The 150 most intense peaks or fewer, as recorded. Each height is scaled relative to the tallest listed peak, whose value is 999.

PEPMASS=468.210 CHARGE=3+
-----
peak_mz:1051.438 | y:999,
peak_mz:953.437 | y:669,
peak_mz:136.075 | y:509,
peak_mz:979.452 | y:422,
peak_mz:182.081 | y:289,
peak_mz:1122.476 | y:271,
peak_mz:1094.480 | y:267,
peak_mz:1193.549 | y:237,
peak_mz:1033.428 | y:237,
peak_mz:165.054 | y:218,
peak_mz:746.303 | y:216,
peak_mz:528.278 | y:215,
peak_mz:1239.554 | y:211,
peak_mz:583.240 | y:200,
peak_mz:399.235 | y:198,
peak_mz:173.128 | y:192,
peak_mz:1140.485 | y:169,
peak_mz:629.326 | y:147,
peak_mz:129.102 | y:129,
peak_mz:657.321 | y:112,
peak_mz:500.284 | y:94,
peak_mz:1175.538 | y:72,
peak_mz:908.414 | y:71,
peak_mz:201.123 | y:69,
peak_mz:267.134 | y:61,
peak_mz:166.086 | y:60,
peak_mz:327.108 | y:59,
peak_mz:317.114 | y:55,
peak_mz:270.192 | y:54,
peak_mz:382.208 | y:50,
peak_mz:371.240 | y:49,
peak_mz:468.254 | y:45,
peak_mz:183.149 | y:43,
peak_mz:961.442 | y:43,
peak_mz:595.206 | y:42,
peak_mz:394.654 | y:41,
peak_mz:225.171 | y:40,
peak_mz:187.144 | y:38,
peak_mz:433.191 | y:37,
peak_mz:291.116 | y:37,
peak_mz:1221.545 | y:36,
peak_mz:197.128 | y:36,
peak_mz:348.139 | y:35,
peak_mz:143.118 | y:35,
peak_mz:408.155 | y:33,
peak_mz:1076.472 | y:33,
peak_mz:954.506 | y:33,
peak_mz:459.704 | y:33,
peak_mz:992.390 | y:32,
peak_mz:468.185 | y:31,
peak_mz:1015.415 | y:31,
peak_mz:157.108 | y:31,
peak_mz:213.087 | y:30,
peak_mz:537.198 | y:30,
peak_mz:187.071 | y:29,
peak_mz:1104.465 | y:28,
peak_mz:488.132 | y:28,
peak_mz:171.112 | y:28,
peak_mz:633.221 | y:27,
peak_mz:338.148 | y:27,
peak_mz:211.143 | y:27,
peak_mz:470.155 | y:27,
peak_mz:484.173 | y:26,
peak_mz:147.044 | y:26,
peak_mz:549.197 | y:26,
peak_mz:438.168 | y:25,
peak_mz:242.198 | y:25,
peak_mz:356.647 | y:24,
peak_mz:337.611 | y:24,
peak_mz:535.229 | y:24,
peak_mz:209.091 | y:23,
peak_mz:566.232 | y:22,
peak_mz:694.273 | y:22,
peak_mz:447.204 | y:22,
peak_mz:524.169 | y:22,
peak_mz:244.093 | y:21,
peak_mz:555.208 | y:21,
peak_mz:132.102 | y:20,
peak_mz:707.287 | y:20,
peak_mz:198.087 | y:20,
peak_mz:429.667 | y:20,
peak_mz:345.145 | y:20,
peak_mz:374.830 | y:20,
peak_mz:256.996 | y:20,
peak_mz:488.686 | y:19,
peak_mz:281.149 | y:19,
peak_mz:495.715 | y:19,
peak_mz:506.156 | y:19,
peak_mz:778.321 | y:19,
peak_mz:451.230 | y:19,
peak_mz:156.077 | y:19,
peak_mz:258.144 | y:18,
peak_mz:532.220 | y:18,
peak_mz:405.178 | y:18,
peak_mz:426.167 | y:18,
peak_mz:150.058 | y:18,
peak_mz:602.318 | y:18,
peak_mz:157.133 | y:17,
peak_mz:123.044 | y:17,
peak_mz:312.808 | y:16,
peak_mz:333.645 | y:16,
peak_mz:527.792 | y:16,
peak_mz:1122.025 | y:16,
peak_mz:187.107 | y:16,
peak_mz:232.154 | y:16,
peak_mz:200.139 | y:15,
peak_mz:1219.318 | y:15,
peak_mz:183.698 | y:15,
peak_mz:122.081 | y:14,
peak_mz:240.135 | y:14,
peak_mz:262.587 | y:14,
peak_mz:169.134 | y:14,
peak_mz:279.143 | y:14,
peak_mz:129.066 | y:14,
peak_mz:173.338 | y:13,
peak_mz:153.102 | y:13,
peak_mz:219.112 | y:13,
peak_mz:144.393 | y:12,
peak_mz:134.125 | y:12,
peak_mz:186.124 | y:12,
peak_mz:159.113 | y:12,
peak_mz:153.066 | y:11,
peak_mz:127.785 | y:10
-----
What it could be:
  RIEEELGADAVY + a calcium ion in place of two protons (+37.947 Da) (site open) (0.90)
Protein match: Enolase (enol-1, Q27527) | Position in protein: 413-424 | Protein's organism: Caenorhabditis elegans | Neutral mass: 1401.608 Da
Matched peaks: 136.075 (Y immonium), 182.081 (y1), 242.198 (a2), 270.192 (b2), 281.149 (y2), 371.240 (a3), 382.208 (b3-NH3), 399.235 (b3), 500.284 (a4), 528.278 (b4), 629.326 (a5), 633.221 (y6), 657.321 (b5), 746.303 (y7), 1033.428 (b9-H2O), 1051.438 (b9), 1094.480 (a10), 1104.465 (b10-H2O), 1122.476 (b10), 1193.549 (a11), 1221.545 (b11)

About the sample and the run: Sample organism: Caenorhabditis elegans. Sample conditions: strain: syp-4::ha(ie29); gfp::cosa-1(meIs8); genotype: HA-tagged SYP-4, GFP-tagged COSA-1; material: meiotic nuclei from germline; time: young adult (48 hours after L1); medium: peptone-enriched nematode growth medium with E. coli OP50; treatment: bait: anti-HA antibody (SYP-4::HA); extract: anti-HA immunoprecipitation, in-gel digestion. The proteins were cleaved with chymotrypsin.